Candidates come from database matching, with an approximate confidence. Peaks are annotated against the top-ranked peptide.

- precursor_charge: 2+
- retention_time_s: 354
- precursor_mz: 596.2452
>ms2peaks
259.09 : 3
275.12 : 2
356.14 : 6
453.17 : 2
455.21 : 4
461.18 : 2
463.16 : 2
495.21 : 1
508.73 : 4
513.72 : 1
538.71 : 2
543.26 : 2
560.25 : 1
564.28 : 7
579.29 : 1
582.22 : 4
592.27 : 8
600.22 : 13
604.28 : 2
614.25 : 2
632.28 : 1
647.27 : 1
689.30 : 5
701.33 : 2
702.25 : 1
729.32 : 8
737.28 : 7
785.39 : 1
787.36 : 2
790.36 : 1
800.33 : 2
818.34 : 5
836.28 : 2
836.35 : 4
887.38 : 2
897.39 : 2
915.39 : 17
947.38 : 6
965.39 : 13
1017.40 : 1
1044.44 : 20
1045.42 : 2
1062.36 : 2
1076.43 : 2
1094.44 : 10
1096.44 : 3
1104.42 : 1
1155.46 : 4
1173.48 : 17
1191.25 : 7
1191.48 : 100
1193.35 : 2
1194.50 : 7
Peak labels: y4+ = 463.16, y5+ +H = 600.22, y6+ +H = 737.28, y7+ +V = 836.35, y8+ +E = 965.39, y9+ +E = 1094.44, b3+ +PEE = 356.14, b4+ +V = 455.21, b5+ +H = 592.27, b6+ +H = 729.32, b8+ +GE = 915.39, b9+ +E = 1044.44, y2-H2O+ = 259.09, y5-H2O+ = 582.22, y7-H2O+ = 818.34, y8-H2O+ = 947.38, y9-H2O+ = 1076.43, y9-H2O++ = 538.71, b8-H2O+ = 897.39, b9-H2O++ = 513.72, a5+ = 564.28, a6+ = 701.33, p+ = 1191.48, internal HH = 275.12, internal HGEE = 453.17, internal HHGE = 461.18
Hits:
  PEEVHHGEEE [very high, 99%]
Modified residues: none
Calculated monoisotopic mass: 1190.4840 Da
Explained intensity: 76%
Bonds covered: 8 of 9
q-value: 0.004
Stretches of unproven order: G7-E8

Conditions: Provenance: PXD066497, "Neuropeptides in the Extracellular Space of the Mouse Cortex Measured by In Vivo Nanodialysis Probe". The sample was taken from Mus musculus. Enzyme field: none; sample not digested. The spectra were recorded on timsTOF Pro.